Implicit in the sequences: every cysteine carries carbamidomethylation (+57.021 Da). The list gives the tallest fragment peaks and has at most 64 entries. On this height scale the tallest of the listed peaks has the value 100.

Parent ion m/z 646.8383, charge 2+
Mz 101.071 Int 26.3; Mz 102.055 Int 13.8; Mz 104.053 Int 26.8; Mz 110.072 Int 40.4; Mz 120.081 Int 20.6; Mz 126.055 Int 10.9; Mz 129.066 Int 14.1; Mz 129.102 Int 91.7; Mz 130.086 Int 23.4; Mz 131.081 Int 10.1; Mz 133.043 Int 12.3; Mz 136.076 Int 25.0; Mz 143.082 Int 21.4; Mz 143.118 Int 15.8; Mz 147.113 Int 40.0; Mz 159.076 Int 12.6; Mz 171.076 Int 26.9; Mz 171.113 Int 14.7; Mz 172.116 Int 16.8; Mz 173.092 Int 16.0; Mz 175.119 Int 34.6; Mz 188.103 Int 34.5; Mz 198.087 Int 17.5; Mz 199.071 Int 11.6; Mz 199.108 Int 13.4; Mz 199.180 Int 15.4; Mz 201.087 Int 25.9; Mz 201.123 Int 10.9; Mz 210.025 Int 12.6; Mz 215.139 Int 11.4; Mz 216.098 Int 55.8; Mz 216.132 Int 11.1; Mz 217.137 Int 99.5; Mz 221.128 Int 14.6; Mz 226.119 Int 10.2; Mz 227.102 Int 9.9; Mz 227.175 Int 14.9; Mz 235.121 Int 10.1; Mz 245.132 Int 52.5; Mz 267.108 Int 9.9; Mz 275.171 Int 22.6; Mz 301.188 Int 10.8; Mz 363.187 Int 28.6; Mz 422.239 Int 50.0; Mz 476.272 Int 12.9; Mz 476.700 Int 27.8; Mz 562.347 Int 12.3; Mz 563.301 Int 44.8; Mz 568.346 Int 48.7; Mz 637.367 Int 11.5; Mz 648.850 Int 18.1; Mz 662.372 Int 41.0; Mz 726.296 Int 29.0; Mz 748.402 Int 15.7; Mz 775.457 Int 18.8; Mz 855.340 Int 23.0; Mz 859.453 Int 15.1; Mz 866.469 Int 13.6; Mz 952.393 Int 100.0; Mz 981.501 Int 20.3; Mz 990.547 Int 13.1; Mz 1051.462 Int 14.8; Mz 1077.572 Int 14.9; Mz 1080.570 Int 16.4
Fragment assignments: 129.10 y1-H2O; 216.10 b2; 563.30 y5; 662.37 y6; 147.11 y1; 188.10 a2; 363.19 y3; 101.07 imm(Q); 130.09 y1-NH3; 775.46 y7; 198.09 b2-H2O; 1077.57 y10; 102.06 imm(E); 990.55 y9; 476.27 y4; 199.07 b2-NH3
Peptide candidates:
* NTSSQIVSLSEK - 99%
Modifications: none
Formula: C53H93N15O22
Calculated mass: 1291.6620 Da
Mass error: +0.1 ppm
Explained intensity: 31%
Bond coverage: 8 of 11
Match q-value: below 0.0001
Protein's organism: Ovis aries
Residues whose order the peaks leave open: N1-T2, S4-Q5, S10-E11

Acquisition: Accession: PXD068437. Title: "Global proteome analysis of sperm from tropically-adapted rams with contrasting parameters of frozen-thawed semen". Sample organism: Ovis aries. Protease for the digest: trypsin. Data acquired on Q Exactive Plus.